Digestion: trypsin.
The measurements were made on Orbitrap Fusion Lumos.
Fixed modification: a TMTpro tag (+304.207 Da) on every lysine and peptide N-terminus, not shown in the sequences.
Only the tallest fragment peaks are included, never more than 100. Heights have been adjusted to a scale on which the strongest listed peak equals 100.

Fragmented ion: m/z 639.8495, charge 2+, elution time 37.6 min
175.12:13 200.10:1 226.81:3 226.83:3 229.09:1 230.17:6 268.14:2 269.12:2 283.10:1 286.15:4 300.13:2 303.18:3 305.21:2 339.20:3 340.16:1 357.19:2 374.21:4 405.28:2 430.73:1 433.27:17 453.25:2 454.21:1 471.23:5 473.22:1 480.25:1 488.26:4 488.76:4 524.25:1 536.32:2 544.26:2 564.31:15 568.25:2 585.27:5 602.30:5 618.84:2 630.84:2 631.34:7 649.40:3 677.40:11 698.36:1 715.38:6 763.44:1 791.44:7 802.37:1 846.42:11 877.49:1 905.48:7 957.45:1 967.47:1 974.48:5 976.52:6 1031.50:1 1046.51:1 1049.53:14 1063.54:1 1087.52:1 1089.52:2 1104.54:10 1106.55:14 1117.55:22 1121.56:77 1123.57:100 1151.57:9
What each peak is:
y1 +R 175.12
y2 +Q 303.18
y3 +A 374.21
y4 +N 488.26
y5 +N 602.30
y6 +L 715.38
y7 +M 846.42
b1 +Q 433.27
b2 +M 564.31
b3 +L 677.40
b4 +N 791.44
b5 +N 905.48
b6 +A 976.52
y2-17 286.15
y3-17 357.19
y4-17 471.23
y5-17 585.27
y6-17 698.36
a1 405.28
a2 536.32
a3 649.40
a4 763.44
a5 877.49
parent-18^2 630.84
parent-17^2 631.34
NNA internal 300.13
MLNN internal 473.22
whole tag 305.21
Candidate sequences:
- QMLNNAQR - confident, 99%
Monoisotopic mass: 1277.6835 Da
Explained intensity: 33%
Bonds covered: 7 of 7
Observed mass: 1277.684 Da
Residues the ladder does not order: none